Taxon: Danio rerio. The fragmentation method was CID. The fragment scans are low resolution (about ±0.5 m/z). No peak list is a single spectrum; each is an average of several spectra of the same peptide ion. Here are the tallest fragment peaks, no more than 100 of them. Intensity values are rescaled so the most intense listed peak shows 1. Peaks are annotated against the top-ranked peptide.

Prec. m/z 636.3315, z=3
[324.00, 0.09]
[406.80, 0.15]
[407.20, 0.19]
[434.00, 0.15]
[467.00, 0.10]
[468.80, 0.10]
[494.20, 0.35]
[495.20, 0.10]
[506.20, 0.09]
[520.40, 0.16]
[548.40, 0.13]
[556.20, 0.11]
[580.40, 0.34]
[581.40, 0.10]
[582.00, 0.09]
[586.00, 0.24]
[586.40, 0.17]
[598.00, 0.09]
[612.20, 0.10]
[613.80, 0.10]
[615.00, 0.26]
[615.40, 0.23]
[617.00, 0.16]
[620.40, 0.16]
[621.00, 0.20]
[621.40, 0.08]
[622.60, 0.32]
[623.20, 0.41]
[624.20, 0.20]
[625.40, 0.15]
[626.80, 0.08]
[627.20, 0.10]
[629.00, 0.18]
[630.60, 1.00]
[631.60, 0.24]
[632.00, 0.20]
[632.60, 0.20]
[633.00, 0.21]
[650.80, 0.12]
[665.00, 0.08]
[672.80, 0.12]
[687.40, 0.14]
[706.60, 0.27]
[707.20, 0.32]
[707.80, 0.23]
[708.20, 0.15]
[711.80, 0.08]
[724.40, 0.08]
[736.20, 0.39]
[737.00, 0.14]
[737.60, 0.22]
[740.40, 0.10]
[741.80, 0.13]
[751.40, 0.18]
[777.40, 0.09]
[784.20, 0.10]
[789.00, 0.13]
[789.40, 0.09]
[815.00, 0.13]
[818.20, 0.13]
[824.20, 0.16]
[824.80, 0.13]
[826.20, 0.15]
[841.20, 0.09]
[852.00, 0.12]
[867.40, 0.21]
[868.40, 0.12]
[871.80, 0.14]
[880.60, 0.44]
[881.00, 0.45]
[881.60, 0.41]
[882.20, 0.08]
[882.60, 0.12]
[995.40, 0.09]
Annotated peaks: p-H2O+++ = 630.60 | b16++ = 881.00 | y5 = 623.20 | y6 = 736.20 | y4 = 494.20 | b6 = 580.40 | b13++ = 707.20 | y7 = 867.40 | y5 iso1 = 624.20 | y3 = 407.20 | b11++ = 586.40 | y7 iso1 = 868.40 | y4 iso1 = 495.20 | b7 = 740.40 | b6 iso1 = 581.40 | y8 = 995.40 | y13++ = 777.40 | y12-H2O++ = 711.80
Peptide call: AGKPIIC[Carbamidomethyl]ATQMLESM[Oxidation]IK
Est. probability: 0.99
Chemical formula: C81H143N21O25S3 | Matched intensity: 35% | Cleavages seen: 10 of 16 | Residues the ladder does not order: A1-P4, A8-T9, M15-I16